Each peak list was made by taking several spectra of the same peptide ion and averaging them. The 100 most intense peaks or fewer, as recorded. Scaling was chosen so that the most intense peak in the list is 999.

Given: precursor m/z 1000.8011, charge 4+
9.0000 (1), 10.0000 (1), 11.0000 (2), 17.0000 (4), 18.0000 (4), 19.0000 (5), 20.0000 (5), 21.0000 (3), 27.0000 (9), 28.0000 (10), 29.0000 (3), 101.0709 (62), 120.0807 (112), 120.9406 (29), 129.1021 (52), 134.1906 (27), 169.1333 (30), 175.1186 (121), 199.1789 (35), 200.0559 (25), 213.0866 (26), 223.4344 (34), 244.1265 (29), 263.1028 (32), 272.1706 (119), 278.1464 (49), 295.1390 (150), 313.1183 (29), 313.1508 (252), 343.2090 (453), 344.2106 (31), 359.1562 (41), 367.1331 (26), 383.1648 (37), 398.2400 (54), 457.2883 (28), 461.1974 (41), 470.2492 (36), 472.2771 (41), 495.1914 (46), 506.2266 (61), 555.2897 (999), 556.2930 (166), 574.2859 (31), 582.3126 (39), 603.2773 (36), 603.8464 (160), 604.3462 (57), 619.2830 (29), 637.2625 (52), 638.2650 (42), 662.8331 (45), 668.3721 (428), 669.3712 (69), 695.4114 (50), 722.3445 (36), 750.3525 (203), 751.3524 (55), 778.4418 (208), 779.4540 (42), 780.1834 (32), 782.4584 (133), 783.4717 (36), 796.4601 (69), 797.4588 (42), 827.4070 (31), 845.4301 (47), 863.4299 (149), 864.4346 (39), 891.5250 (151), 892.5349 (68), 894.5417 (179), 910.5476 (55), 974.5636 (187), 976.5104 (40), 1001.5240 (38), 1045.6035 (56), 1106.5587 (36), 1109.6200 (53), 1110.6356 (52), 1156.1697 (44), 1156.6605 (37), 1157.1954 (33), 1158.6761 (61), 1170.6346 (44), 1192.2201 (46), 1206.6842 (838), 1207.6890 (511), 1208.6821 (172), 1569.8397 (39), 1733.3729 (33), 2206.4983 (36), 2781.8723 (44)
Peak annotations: 101.0709 Imm-Q | 120.0807 Imm-F | 175.1186 y1 | 213.0866 internal PD | 244.1265 internal TAA | 263.1028 b2 | 272.1706 y2 | 278.1464 y5 2+ | 295.1390 internal PSQ-H2O | 313.1508 internal PSQ | 343.2090 y3 | 344.2106 y3 isotope | 359.1562 internal DTAA | 506.2266 b5 | 555.2897 y5 | 556.2930 y5 isotope | 603.8464 y11 2+ | 604.3462 y11 2+ isotope | 637.2625 b6 | 638.2650 b6 isotope | 668.3721 y6 | 669.3712 y6 isotope | 722.3445 a7 | 750.3525 b7 | 751.3524 b7 isotope | 845.4301 b8-H2O | 863.4299 b8 | 864.4346 b8 isotope | 894.5417 y8 | 976.5104 b9 | 1109.6200 y10 | 1110.6356 y10 isotope | 1156.1697 y22 2+ | 1156.6605 y22 2+ isotope | 1206.6842 y11 | 1207.6890 y11 isotope | 1208.6821 y11 2nd isotope
Matches:
  FDTAAMLILEANNTIAPVPKPGTTITIPSQLLLPDAPR: 90%
Chemical formula: C181H299N45O54S | Monoisotopic mass: 3999.1755 Da | Intensity explained: 72% | Cleavages seen: 15 of 37 | From protein: Probable L,D-transpeptidase YnhG (ynhG, P76193) | Protein positions: 58-95

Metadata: The sample analysed here came from Escherichia coli. The spectra were recorded with HCD fragmentation.